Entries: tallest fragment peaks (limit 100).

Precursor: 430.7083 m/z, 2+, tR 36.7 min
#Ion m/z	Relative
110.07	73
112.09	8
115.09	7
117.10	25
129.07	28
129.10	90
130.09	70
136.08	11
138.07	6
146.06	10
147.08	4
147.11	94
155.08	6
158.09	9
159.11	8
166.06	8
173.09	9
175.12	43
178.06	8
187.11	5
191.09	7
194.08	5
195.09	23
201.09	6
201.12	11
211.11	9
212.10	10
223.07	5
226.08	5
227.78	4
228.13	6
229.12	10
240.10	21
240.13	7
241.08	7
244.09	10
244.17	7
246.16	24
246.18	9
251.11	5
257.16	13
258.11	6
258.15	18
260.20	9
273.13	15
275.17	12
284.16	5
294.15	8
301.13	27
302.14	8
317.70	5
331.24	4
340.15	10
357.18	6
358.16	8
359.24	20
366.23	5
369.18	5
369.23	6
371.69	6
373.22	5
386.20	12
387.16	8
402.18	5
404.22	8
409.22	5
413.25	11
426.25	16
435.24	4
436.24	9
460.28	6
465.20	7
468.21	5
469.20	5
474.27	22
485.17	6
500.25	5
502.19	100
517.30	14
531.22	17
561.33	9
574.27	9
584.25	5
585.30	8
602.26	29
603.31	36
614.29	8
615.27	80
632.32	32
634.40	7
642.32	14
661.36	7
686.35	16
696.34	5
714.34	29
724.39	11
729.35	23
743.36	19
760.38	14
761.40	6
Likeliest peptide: EQEQAQK (low, 45%); else EQEDLAR (very low, 15%); else none of these (low, 40%)
More than one peptide fits the precursor and some of the fragments.
Observed mass: 859.402 Da
Matched peaks, taking the likeliest candidate: y1-H2O = 129.10, y1-NH3 = 130.09, y1 = 147.11, y4-NH3²⁺ = 229.12, b2-H2O = 240.10, b2-NH3 = 241.08, y2-H2O = 257.16, b2 = 258.11, y2-NH3 = 258.15, y2 = 275.17, y6-H2O²⁺ = 357.18, y4 = 474.27, y5-H2O = 585.30, y5 = 603.31, y6-NH3 = 714.34
Apparently also in the isolation window: HYTEAIK, 2+, precursor 431.23. Ions: y2 = 260.20, b2 = 301.13, y3 = 331.24, b3 = 402.18, b4 = 531.22, y5 = 561.33, b5 = 602.26, y6 = 724.39

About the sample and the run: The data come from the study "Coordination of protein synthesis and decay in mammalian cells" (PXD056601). Sampled organism(s): Mus musculus. The proteins had been digested by trypsin. The instrument was Orbitrap Exploris 480, and the fragmentation method was HCD.